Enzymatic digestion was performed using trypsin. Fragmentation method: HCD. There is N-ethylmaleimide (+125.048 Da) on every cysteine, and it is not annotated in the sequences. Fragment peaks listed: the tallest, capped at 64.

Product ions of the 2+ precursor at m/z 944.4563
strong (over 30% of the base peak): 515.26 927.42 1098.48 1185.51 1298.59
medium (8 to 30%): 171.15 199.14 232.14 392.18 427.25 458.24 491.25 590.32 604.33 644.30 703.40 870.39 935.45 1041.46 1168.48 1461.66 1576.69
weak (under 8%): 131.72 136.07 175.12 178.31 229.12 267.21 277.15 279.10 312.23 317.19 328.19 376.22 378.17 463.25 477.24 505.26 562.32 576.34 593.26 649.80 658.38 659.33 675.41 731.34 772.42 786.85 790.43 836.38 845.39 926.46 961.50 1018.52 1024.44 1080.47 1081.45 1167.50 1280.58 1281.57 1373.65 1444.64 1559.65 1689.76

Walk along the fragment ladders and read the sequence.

The 2+ precursor at m/z 944.4563 corresponds to a neutral mass of 1886.898 Da.

y ladder as read from the C-terminus, with water plus a proton (19.018) as the base:
y1 175.12: +156.10 = R
y2 232.14: +57.02 = G
y4 458.24: +226.10 = maybe E + P; order not shown
y5 515.26: +57.02 = G
y6 644.30: +129.04 = E
y8 870.39: +226.09 = maybe E + P; order not shown
y9 927.42: +57.03 = G
y10 1041.46: +114.04 = N
y11 1098.48: +57.02 = G
y12 1185.51: +87.03 = S
y13 1298.59: +113.08 = L/I
y14 1461.66: +163.07 = Y
y15 1576.69: +115.03 = D
y16 1689.76: +113.07 = L/I
Spacing between the final y ion and MH+: 198.15 = maybe V + V

The b series goes from the N-terminus, and its starting value is a proton (1.007):
b2 199.14: +198.13 = maybe V + V
b3 312.23: +113.09 = L/I
b4 427.25: +115.02 = D
b5 590.32: +163.07 = Y
b6 703.40: +113.08 = L/I
b7 790.43: +87.03 = S
b9 961.50: +171.07 = maybe G + N; order not shown
b10 1018.52: +57.02 = G
b? 1373.65: +355.13 = a stretch of undetermined residues

Combined: <gap 198.13>LDYLSGNG<gap 226.09>EG<gap 226.10>GR. These steps give only the mass of each gap. L is written for L/I.

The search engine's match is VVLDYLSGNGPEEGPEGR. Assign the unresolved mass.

198.13 = VV (calculated 198.137)
226.09 = PE (calculated 226.095)
226.10 = PE (calculated 226.095)
Calculated mass 1886.901 Da; observed 1886.898 Da.

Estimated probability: 99%
Fragment annotation:
175.12 y1 +R
232.14 y2 +G
458.24 y4 +PE
515.26 y5 +G
644.30 y6 +E
870.39 y8 +PE
927.42 y9 +G
1041.46 y10 +N
1098.48 y11 +G
1185.51 y12 +S
593.26 y12 2+
1298.59 y13 +L
649.80 y13 2+
1461.66 y14 +Y
731.34 y14 2+
1576.69 y15 +D
1689.76 y16 +L
845.39 y16 2+
199.14 b2 +VV
312.23 b3 +L
427.25 b4 +D
590.32 b5 +Y
703.40 b6 +L
790.43 b7 +S
961.50 b9 +GN
1018.52 b10 +G
1373.65 b13 +PEE
1024.44 y10-NH3
1080.47 y11-H2O
1081.45 y11-NH3
1167.50 y12-H2O
1168.48 y12-NH3
1280.58 y13-H2O
1281.57 y13-NH3
1444.64 y14-NH3
1559.65 y15-NH3
836.38 y16-H2O 2+
772.42 b7-H2O
171.15 a2
562.32 a5
675.41 a6
935.45 precursor-H2O 2+
229.12 int(LD)
277.15 int(YL)
279.10 int(DY)
328.19 int(VLD)
392.18 int(LDY)
491.25 int(VLDY)
505.26 int(LDYL)
136.07 immonium Y